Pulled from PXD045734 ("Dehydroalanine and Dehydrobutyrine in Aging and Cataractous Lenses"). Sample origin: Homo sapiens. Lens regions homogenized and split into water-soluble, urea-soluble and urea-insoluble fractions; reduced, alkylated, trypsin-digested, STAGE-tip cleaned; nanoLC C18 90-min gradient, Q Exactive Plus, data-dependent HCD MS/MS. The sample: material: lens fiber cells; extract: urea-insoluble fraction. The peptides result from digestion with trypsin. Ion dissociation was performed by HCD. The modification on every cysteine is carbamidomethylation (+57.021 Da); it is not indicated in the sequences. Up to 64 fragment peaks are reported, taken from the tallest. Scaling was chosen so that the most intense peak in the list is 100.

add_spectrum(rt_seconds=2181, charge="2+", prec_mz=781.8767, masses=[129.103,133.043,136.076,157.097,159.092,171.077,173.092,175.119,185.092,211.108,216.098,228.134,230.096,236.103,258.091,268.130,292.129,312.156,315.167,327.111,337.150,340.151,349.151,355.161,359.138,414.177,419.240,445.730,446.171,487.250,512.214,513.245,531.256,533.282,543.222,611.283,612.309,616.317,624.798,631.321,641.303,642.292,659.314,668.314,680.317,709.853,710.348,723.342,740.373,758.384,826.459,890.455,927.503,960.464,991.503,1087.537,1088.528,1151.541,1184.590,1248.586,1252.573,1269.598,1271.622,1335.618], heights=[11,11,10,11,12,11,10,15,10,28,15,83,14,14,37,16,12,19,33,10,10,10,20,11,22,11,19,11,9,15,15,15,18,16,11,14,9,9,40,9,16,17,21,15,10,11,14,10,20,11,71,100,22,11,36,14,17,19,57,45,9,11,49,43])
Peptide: VQSPCTPLM[+15.9949]NPFR
ID confidence: 0.99
Mods: oxidation on M9
Formula: C67H107N19O20S2
Monoisotopic mass: 1561.7381 Da
Backbone bonds with an ion: 9 of 12
Species: Homo sapiens
Neutral mass: 1561.739 Da
Fragment matches:
- y7, 890.455
- b2, 228.134
- y7-CH4SO, 826.459
- y10-CH4SO, 1184.590
- y11-CH4SO, 1271.622
- y10, 1248.586
- y11, 1335.618
- y10++, 624.798
- int. PC, 258.091
- y8, 991.503
- b3, 315.167
- b2-NH3, 211.108
- y8-CH4SO, 927.503
- int. PCT, 359.138
- y11-H2O++, 659.314
- y3, 419.240
- y9, 1151.541
- y4, 533.282
- y1, 175.119
- y11++, 668.314
- int. QS, 216.098
- y8-H2O++, 487.250
- y9-CH4SO, 1087.537
- int. PC-CO, 230.096
- imm C(cam), 133.043
- y7++, 445.730
- int. SP-CO, 157.097
- y12-H2O++, 723.342
- y5, 680.317
- int. SP, 185.092
- y5-CH4SO, 616.317
- int. SPCT, 446.171